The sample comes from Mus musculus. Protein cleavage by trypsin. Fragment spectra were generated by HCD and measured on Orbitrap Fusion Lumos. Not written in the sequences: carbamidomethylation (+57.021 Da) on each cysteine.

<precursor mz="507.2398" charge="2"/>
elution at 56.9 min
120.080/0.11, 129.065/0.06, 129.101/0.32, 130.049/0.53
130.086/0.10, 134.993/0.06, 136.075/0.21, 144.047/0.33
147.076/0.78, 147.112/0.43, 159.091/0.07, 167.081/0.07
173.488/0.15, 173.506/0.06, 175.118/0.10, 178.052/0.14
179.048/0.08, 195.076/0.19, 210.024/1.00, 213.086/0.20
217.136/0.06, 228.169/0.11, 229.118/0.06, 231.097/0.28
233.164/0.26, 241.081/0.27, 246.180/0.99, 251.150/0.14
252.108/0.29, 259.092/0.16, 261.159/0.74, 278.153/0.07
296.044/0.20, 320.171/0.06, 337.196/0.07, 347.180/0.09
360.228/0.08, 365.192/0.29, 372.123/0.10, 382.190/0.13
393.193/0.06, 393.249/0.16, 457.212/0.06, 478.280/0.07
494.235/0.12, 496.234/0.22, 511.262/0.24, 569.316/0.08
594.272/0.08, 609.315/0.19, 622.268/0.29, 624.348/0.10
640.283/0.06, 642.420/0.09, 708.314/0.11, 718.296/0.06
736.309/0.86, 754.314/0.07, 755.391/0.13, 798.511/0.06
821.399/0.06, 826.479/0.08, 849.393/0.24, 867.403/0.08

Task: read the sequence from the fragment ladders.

A neutral mass of 1012.465 Da follows from the precursor at m/z 507.2398 with charge 2+.

Here is the y series, read from the C-terminus and starting from water plus a proton (19.018):
y1 147.076: +128.058 = Q
y ion 511.262: +364.186 = a gap, left open
y ion 624.348: +113.086 = L/I
y ion 755.391: +131.043 = M
Beyond the last y ion, up to the whole peptide (MH+): 258.08 = a gap consistent with E + E

b ions, from the N-terminus, starting at a proton (1.007):
b2 259.092: +258.085 = a gap consistent with E + E
b ion 640.283: +381.191 = a gap, left open
b ion 754.314: +114.031 = N
b ion 867.403: +113.089 = L/I
(MH+ - H2O) less the final b ion: 128.06 = Q

The complement of y 511.262 lies 137.07 from b 640.283: H

Combined: <258.085>MLHNLQ. These steps give only the mass of each gap. Any L could be I.

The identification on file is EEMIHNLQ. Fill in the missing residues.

EE weighs 258.085, for the gap of 258.085.
Total: 1012.465 Da calculated, 1012.465 Da from the precursor.

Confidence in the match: 99%
Fragment annotation: y1 at 147.076; y4 at 511.262; y5 at 624.348; y6 at 755.391; b2 at 259.092; b5 at 640.283; b6 at 754.314; b7 at 867.403; y1-H2O at 129.065; y1-NH3 at 130.049; y4-NH3 at 494.235; b2-H2O at 241.081; b3-H2O at 372.123; b5-H2O at 622.268; b6-H2O at 736.309; b7-H2O at 849.393; a2 at 231.097; internal IHN at 365.192; internal MIH at 382.190; internal IHNL at 478.280; internal MIHN at 496.234